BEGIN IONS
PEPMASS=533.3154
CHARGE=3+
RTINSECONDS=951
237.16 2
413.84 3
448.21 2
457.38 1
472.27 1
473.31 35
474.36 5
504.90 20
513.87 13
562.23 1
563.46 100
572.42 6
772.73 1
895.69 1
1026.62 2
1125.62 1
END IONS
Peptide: (+229.16)-GNDPNVSLVPK(+229.16)
Probability correct: 0.90
Competing matches: none
PTMs: a TMT 6/10/11-plex tag on the N-terminus and a TMT 6/10/11-plex tag on K11; Molecular formula: C65[13C]8H122N16[15N]2O21; Monoisotopic mass: 1596.9241 Da; Mass error: +0.2 ppm; Matched intensity: 95%; Bonds covered: 3 of 10; Source protein: Protein PRRC2A (PRRC2A, P48634); Taxon: Homo sapiens; Neutral mass: 1596.924 Da
Identified fragments: b6 2+ 413.84; y2 473.31; y2 isotope 474.36; b8-H2O 2+ 504.90; b8 2+ 513.87; b9 2+ 563.46; y3 572.42; b8 1026.62; b9 1125.62

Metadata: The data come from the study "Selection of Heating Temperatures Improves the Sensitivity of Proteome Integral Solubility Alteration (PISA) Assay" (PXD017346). Organism of origin: Homo sapiens. Sample details: material: cell line lysate. For digestion, trypsin was used. Tandem mass spectra were obtained on Orbitrap Fusion by means of CID fragmentation. Fragment masses are of low resolution, good to about 0.5 m/z.